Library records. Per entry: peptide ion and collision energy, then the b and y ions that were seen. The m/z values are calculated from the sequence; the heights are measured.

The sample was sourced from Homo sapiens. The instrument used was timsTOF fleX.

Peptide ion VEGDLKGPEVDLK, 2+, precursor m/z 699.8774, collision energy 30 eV
MZ: 229.118 I: 48 assignment: b2; MZ: 286.140 I: 141 assignment: b3; MZ: 375.224 I: 100 assignment: y3; MZ: 401.167 I: 152 assignment: b4
MZ: 474.292 I: 68 assignment: y4; MZ: 514.251 I: 118 assignment: b5; MZ: 642.346 I: 250 assignment: b6; MZ: 699.367 I: 148 assignment: b7
MZ: 700.388 I: 1000 assignment: y6; MZ: 757.409 I: 191 assignment: y7; MZ: 885.504 I: 173 assignment: y8; MZ: 925.463 I: 130 assignment: b9
MZ: 998.588 I: 102 assignment: y9; MZ: 1139.558 I: 123 assignment: b11; MZ: 1170.636 I: 61 assignment: y11; MZ: 1252.642 I: 205 assignment: b12

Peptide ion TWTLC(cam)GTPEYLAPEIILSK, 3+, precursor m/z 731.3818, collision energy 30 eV
MZ: 234.145 I: 642 assignment: y2; MZ: 347.229 I: 560 assignment: y3; MZ: 400.250 I: 771 assignment: y7(2+); MZ: 435.768 I: 872 assignment: y8(2+)
MZ: 573.397 I: 440 assignment: y5; MZ: 573.842 I: 963 assignment: y10(2+); MZ: 686.890 I: 459 assignment: y12(2+); MZ: 799.492 I: 642 assignment: y7
MZ: 820.366 I: 358 assignment: b7; MZ: 870.529 I: 670 assignment: y8; MZ: 983.614 I: 330 assignment: y9; MZ: 1046.461 I: 422 assignment: b9
MZ: 1146.677 I: 358 assignment: y10; MZ: 1209.525 I: 1000 assignment: b10

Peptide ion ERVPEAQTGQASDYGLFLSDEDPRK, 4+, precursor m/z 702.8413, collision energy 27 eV
MZ: 400.267 I: 344 assignment: y3; MZ: 456.233 I: 798 assignment: b8(2+); MZ: 484.743 I: 782 assignment: b9(2+); MZ: 553.777 I: 588 assignment: y9(2+)
MZ: 611.315 I: 782 assignment: b5; MZ: 627.807 I: 706 assignment: b12(2+); MZ: 682.352 I: 605 assignment: b6; MZ: 720.362 I: 235 assignment: y12(2+)
MZ: 759.363 I: 664 assignment: y6; MZ: 777.875 I: 588 assignment: y13(2+); MZ: 810.410 I: 378 assignment: b7; MZ: 821.391 I: 790 assignment: y14(2+)
MZ: 846.395 I: 798 assignment: y7; MZ: 856.910 I: 244 assignment: y15(2+); MZ: 911.458 I: 580 assignment: b8; MZ: 920.939 I: 1000 assignment: y16(2+)
MZ: 949.450 I: 504 assignment: y17(2+); MZ: 999.974 I: 546 assignment: y18(2+); MZ: 1167.575 I: 697 assignment: b11

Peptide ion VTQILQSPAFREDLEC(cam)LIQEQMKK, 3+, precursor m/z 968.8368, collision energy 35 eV
MZ: 442.266 I: 1000 assignment: b4; MZ: 555.350 I: 353 assignment: b5; MZ: 683.409 I: 741 assignment: b6; MZ: 904.492 I: 435 assignment: y7
MZ: 1111.551 I: 753 assignment: y18(2+); MZ: 1232.122 I: 671 assignment: y20(2+)

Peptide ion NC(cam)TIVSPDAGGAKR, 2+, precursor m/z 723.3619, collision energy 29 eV
MZ: 376.129 I: 1000 assignment: b3; MZ: 588.281 I: 811 assignment: b5; MZ: 674.358 I: 878 assignment: y7; MZ: 675.313 I: 703 assignment: b6
MZ: 771.411 I: 716 assignment: y8; MZ: 858.443 I: 865 assignment: y9; MZ: 957.511 I: 905 assignment: y10; MZ: 1171.643 I: 933 assignment: y12

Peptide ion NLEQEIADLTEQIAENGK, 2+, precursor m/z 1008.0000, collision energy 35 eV
MZ: 318.177 I: 951 assignment: y3; MZ: 447.220 I: 876 assignment: y4; MZ: 485.235 I: 1000 assignment: b4; MZ: 518.257 I: 1000 assignment: y5
MZ: 614.278 I: 815 assignment: b5; MZ: 631.341 I: 593 assignment: y6; MZ: 727.362 I: 309 assignment: b6; MZ: 759.400 I: 136 assignment: y7
MZ: 798.399 I: 864 assignment: b7; MZ: 888.442 I: 358 assignment: y8; MZ: 913.426 I: 321 assignment: b8; MZ: 989.490 I: 629 assignment: y9
MZ: 1026.510 I: 580 assignment: b9; MZ: 1102.574 I: 568 assignment: y10; MZ: 1127.558 I: 222 assignment: b10; MZ: 1217.601 I: 852 assignment: y11
MZ: 1256.600 I: 444 assignment: b11; MZ: 1288.638 I: 506 assignment: y12; MZ: 1497.743 I: 296 assignment: b13

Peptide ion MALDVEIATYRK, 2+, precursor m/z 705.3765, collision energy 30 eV
MZ: 431.196 I: 1000 assignment: b4; MZ: 567.325 I: 796 assignment: y4; MZ: 638.362 I: 741 assignment: y5; MZ: 659.307 I: 500 assignment: b6
MZ: 751.446 I: 454 assignment: y6; MZ: 772.391 I: 435 assignment: b7; MZ: 880.489 I: 657 assignment: y7; MZ: 979.557 I: 352 assignment: y8
MZ: 1094.584 I: 333 assignment: y9; MZ: 1207.668 I: 435 assignment: y10; MZ: 1263.640 I: 426 assignment: b11

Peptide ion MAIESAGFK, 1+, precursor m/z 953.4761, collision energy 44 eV
MZ: 294.181 I: 1000 assignment: y2; MZ: 351.203 I: 947 assignment: y3; MZ: 509.272 I: 947 assignment: y5; MZ: 638.314 I: 453 assignment: y6
MZ: 660.302 I: 547 assignment: b7; MZ: 751.398 I: 880 assignment: y7

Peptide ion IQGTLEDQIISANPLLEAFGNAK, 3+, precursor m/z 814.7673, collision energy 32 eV
MZ: 299.171 I: 569 assignment: b3; MZ: 513.303 I: 785 assignment: b5; MZ: 530.295 I: 1000 assignment: y10(2+); MZ: 536.283 I: 132 assignment: y5
MZ: 587.317 I: 401 assignment: y11(2+); MZ: 607.320 I: 449 assignment: y6; MZ: 642.346 I: 150 assignment: b6; MZ: 722.893 I: 281 assignment: y14(2+)
MZ: 736.362 I: 419 assignment: y7; MZ: 757.373 I: 371 assignment: b7; MZ: 843.465 I: 635 assignment: y16(2+); MZ: 849.446 I: 443 assignment: y8
MZ: 885.431 I: 425 assignment: b8; MZ: 962.531 I: 66 assignment: y9; MZ: 965.499 I: 192 assignment: y18(2+); MZ: 998.515 I: 431 assignment: b9
MZ: 1022.042 I: 299 assignment: y19(2+); MZ: 1059.583 I: 617 assignment: y10; MZ: 1101.076 I: 383 assignment: y21(2+); MZ: 1111.599 I: 341 assignment: b10
MZ: 1173.626 I: 341 assignment: y11; MZ: 1198.631 I: 216 assignment: b11; MZ: 1244.663 I: 240 assignment: y12; MZ: 1269.668 I: 204 assignment: b12
MZ: 1383.711 I: 317 assignment: b13

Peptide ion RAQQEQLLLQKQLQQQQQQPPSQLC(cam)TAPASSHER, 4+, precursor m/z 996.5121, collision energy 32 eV
MZ: 392.191 I: 1000 assignment: y7(2+); MZ: 427.709 I: 583 assignment: y8(2+); MZ: 484.270 I: 385 assignment: b8(2+); MZ: 528.253 I: 667 assignment: y4
MZ: 540.812 I: 295 assignment: b9(2+); MZ: 558.249 I: 590 assignment: y10(2+); MZ: 614.791 I: 647 assignment: y11(2+); MZ: 615.284 I: 404 assignment: y5
MZ: 686.322 I: 481 assignment: y6; MZ: 732.918 I: 346 assignment: b12(2+); MZ: 783.374 I: 365 assignment: y7; MZ: 819.389 I: 673 assignment: y15(2+)
MZ: 854.448 I: 346 assignment: b7; MZ: 883.418 I: 526 assignment: y16(2+); MZ: 917.518 I: 481 assignment: b15(2+); MZ: 947.447 I: 186 assignment: y17(2+)
MZ: 967.532 I: 269 assignment: b8; MZ: 1011.477 I: 449 assignment: y18(2+); MZ: 1075.506 I: 455 assignment: y19(2+); MZ: 1080.616 I: 378 assignment: b9
MZ: 1139.535 I: 314 assignment: y20(2+); MZ: 1173.635 I: 429 assignment: b19(2+); MZ: 1203.564 I: 282 assignment: y21(2+); MZ: 1208.675 I: 154 assignment: b10
MZ: 1324.136 I: 250 assignment: y23(2+); MZ: 1388.183 I: 314 assignment: y24(2+); MZ: 1452.213 I: 333 assignment: y25(2+); MZ: 1600.833 I: 58 assignment: b27(2+)

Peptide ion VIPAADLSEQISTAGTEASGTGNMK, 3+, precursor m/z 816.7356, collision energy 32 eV
MZ: 213.160 I: 464 assignment: b2; MZ: 310.213 I: 557 assignment: b3; MZ: 392.196 I: 536 assignment: y3; MZ: 449.218 I: 514 assignment: y4
MZ: 452.287 I: 1000 assignment: b5; MZ: 498.227 I: 900 assignment: y10(2+); MZ: 526.737 I: 379 assignment: y11(2+); MZ: 550.265 I: 529 assignment: y5
MZ: 567.314 I: 414 assignment: b6; MZ: 607.287 I: 829 assignment: y6; MZ: 656.296 I: 643 assignment: y14(2+); MZ: 680.398 I: 814 assignment: b7
MZ: 694.319 I: 814 assignment: y7; MZ: 765.356 I: 729 assignment: y8; MZ: 767.430 I: 350 assignment: b8; MZ: 776.867 I: 636 assignment: y16(2+)
MZ: 841.388 I: 486 assignment: y17(2+); MZ: 894.399 I: 436 assignment: y9; MZ: 896.472 I: 471 assignment: b9; MZ: 995.446 I: 700 assignment: y10
MZ: 1024.531 I: 800 assignment: b10; MZ: 1034.479 I: 593 assignment: y21(2+); MZ: 1052.468 I: 186 assignment: y11; MZ: 1069.997 I: 479 assignment: y22(2+)
MZ: 1118.524 I: 786 assignment: y23(2+); MZ: 1123.505 I: 457 assignment: y12; MZ: 1137.615 I: 421 assignment: b11; MZ: 1224.552 I: 329 assignment: y13
MZ: 1224.647 I: 464 assignment: b12; MZ: 1311.584 I: 171 assignment: y14; MZ: 1396.732 I: 129 assignment: b14; MZ: 1424.669 I: 171 assignment: y15